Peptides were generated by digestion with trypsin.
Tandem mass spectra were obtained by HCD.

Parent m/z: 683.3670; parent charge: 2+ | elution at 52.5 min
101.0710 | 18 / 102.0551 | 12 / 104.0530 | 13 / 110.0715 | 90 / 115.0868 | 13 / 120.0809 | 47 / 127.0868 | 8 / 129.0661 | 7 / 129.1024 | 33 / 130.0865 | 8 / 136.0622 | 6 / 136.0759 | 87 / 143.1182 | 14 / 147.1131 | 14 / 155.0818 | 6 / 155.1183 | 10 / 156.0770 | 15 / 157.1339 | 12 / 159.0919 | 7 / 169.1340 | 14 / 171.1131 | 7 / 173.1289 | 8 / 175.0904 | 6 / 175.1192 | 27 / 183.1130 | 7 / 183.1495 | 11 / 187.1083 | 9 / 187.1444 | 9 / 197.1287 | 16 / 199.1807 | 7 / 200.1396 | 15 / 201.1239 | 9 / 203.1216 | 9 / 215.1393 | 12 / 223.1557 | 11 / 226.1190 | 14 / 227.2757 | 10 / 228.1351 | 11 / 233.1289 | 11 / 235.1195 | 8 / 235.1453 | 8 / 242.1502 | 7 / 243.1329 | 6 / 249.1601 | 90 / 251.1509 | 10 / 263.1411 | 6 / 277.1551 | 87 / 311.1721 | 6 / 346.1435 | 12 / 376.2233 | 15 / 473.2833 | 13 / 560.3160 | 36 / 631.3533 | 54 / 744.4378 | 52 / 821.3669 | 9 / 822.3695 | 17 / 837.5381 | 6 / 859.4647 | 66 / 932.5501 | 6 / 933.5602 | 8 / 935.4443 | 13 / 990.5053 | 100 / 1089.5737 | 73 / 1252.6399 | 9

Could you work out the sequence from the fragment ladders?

With a charge of 2+, the precursor at m/z 683.3670 amounts to 1364.719 Da as a neutral molecule.

y ladder, starting at 19.018 for water plus a proton, read from the C-terminus:
y1 175.1192: +156.1014 = R
y? 473.2833: +298.1641 = an open gap
y? 560.3160: +87.0327 = S
y? 631.3533: +71.0373 = A
y? 744.4378: +113.0845 = L/I
y? 859.4647: +115.0269 = D
y? 990.5053: +131.0406 = M
y? 1089.5737: +99.0684 = V
y? 1252.6399: +163.0662 = Y
Step from the final y ion to the whole peptide (MH+): 113.09 = L/I

Start at 1.007 (a proton) and follow the b series from the N-terminus:
b2 277.1551: +276.1478 = possibly L/I + Y
b3 376.2233: +99.0682 = V

Combined: LYVMDLAS[gap 298.1641]R. These steps give only the mass of each gap. Any L could be I.

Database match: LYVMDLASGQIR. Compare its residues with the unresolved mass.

Gap 298.1641 -> GQI (298.164)
Its calculated mass is 1364.712 Da, and the precursor gives 1364.719.

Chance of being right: 0.99
Labelled peaks: y1 +R at 175.1192 | y4 +GQI at 473.2833 | y5 +S at 560.3160 | y6 +A at 631.3533 | y7 +L at 744.4378 | y8 +D at 859.4647 | y9 +M at 990.5053 | y10 +V at 1089.5737 | y11 +Y at 1252.6399 | b2 +LY at 277.1551 | b3 +V at 376.2233 | a2 at 249.1601 | int. YV-CO at 235.1453 | int. QI at 242.1502 | int. YV at 263.1411 | int. VMD at 346.1435 | imm. Q at 101.0710 | imm. M at 104.0530 | imm. Y at 136.0759